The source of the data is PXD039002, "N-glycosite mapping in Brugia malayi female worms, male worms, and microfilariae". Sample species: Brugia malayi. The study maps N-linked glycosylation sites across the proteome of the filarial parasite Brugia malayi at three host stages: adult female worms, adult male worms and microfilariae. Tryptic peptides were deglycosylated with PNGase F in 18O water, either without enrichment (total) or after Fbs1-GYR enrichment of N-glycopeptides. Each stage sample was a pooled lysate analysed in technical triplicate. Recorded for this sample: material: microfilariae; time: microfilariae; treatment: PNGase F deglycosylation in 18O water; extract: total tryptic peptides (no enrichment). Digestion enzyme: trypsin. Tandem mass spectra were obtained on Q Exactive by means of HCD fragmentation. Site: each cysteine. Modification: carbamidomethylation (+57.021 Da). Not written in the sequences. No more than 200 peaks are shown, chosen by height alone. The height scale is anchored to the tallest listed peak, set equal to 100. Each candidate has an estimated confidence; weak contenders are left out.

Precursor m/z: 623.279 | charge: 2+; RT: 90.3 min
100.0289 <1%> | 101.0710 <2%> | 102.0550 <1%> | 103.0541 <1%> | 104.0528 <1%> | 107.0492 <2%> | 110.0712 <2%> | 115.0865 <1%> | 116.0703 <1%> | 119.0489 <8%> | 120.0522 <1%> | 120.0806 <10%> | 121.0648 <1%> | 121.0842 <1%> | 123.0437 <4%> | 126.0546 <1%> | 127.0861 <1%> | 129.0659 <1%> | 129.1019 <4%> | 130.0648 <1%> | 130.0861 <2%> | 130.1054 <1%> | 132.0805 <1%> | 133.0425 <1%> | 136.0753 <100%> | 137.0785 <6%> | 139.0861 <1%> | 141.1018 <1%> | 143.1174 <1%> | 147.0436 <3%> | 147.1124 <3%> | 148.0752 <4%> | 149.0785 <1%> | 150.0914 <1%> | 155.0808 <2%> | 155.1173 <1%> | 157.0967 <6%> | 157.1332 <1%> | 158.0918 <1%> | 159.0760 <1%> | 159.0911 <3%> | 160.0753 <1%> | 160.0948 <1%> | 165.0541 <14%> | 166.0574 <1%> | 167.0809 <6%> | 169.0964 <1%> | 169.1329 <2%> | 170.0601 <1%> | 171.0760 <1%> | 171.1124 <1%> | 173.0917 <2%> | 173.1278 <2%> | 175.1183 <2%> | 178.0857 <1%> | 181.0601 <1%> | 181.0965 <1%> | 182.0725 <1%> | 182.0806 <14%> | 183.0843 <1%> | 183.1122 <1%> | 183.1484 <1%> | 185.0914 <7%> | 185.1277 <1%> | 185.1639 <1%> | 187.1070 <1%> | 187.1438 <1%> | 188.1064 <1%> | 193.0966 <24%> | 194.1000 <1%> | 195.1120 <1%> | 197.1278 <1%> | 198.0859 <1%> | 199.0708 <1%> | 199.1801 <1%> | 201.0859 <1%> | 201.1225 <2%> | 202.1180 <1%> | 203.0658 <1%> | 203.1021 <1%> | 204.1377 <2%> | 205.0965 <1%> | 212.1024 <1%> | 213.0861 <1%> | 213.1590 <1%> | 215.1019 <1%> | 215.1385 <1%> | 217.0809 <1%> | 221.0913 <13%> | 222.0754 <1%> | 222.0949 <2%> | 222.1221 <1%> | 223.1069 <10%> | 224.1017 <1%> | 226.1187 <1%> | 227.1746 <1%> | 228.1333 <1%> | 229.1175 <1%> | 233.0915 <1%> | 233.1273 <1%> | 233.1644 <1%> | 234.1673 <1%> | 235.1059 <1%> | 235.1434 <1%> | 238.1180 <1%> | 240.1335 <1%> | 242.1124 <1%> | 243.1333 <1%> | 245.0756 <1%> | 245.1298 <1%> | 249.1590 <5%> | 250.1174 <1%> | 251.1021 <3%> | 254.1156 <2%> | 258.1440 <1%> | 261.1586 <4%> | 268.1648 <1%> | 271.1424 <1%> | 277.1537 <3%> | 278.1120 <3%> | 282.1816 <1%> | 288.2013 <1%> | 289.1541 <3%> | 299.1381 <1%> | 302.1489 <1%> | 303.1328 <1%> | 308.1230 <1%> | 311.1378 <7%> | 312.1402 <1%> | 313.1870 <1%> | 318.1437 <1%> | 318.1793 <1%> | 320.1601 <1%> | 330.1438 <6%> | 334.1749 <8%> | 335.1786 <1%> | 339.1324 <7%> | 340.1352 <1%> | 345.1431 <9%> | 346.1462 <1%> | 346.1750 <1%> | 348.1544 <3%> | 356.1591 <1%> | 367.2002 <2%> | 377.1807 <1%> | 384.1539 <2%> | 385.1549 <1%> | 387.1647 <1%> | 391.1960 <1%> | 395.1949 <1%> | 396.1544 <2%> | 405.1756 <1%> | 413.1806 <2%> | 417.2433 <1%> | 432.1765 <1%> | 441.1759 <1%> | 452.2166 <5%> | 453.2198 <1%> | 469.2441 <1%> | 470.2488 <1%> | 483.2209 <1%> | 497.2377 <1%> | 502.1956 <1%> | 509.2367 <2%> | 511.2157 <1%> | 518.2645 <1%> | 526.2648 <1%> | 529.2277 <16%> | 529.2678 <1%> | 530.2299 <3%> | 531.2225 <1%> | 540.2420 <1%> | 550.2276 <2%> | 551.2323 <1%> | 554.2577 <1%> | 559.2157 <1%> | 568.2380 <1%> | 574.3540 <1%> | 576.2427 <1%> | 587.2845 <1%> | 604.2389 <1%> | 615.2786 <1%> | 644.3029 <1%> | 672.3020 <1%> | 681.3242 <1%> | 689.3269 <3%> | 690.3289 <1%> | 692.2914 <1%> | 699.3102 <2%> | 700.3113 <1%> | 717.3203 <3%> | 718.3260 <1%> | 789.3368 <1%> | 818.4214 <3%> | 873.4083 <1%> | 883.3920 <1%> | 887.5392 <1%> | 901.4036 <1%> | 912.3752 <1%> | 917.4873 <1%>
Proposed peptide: GYLYGYPSYY
How sure: high
Mods: none
Formula: C63H76N10O17
Calculated mass: 1244.5390 Da
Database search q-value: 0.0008
Protein match: Bm9618 (Bm9618, A0A0H5S5G3)
Specificity: one end was not made by the enzyme
Residues the ladder does not order: G1-Y2
Fragment ions:
136.08 → imm(Y)
137.08 → imm(Y)+i
157.10 → int PS-CO
167.08 → int PS-H2O
182.08 → y1
183.08 → y1+i
185.09 → int PS
193.10 → a2
194.10 → a2+i
221.09 → b2
222.09 → b2+i
223.11 → int SY-CO
233.09 → int SY-H2O
249.16 → int YL-CO
251.10 → int SY
277.15 → int YL
318.14 → int GYP
330.14 → int YPS-H2O
334.17 → b3
335.18 → b3+i
345.14 → y2
346.15 → y2+i
348.15 → int YPS
384.15 → int YGY
385.15 → int YGY+i
405.18 → int GYPS
432.18 → y3
469.24 → a4
470.25 → a4+i
497.24 → b4
511.22 → y4-H2O
526.26 → a5
529.23 → y4
530.23 → y4+i
554.26 → b5
689.33 → a6
690.33 → a6+i
692.29 → y5
699.31 → b6-H2O
700.31 → b6-H2O+i
717.32 → b6
718.33 → b6+i
873.41 → a8
883.39 → b8-H2O
901.40 → b8
912.38 → y7